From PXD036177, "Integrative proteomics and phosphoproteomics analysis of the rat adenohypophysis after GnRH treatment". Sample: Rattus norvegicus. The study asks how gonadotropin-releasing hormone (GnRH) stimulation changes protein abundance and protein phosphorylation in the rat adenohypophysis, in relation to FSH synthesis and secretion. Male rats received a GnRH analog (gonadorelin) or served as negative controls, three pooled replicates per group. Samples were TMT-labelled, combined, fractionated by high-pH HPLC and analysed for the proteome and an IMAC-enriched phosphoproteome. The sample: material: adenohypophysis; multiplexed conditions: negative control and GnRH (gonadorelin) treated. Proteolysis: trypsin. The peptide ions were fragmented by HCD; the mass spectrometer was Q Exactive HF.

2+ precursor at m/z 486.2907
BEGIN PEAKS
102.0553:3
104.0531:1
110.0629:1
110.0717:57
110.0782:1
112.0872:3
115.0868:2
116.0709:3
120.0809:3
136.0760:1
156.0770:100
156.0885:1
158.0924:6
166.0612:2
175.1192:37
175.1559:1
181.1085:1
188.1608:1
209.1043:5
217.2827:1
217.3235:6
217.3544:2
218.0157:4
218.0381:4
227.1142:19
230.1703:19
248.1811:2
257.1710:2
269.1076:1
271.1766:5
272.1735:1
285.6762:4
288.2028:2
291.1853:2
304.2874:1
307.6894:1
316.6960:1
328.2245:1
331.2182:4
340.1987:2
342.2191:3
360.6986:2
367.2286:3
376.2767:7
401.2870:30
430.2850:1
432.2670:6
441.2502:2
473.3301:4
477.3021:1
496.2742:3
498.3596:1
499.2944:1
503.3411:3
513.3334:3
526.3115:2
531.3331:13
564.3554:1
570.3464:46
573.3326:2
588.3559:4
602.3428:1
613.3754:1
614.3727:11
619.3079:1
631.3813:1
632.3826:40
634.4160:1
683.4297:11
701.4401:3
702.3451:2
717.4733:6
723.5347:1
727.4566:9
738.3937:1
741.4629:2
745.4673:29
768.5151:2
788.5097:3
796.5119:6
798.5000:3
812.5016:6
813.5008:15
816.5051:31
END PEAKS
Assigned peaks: 156.0770 -> y1 +H, 227.1142 -> y2 +A, 340.1987 -> y3 +L, 441.2502 -> y4 +T, 331.2182 -> b1 +(tmt)-T, 432.2670 -> b2 +T, 531.3331 -> b3 +V, 632.3826 -> b4 +T, 745.4673 -> b5 +L, 816.5051 -> b6 +A, 209.1043 -> y2-H2O, 614.3727 -> b4-H2O, 727.4566 -> b5-H2O, 798.5000 -> b6-H2O, 503.3411 -> a3, 717.4733 -> a5, 788.5097 -> a6, 110.0717 -> immonium H, 230.1703 -> tag ion
Putative IDs:
* (tmt)-TTVTLAH	98%
Elemental formula: C40[13C]4H75N10[15N]O13 | Calculated monoisotopic mass: 970.5650 Da | Error: +1.9 ppm | Neutral mass: 970.567 Da | Termini: one end was not made by the enzyme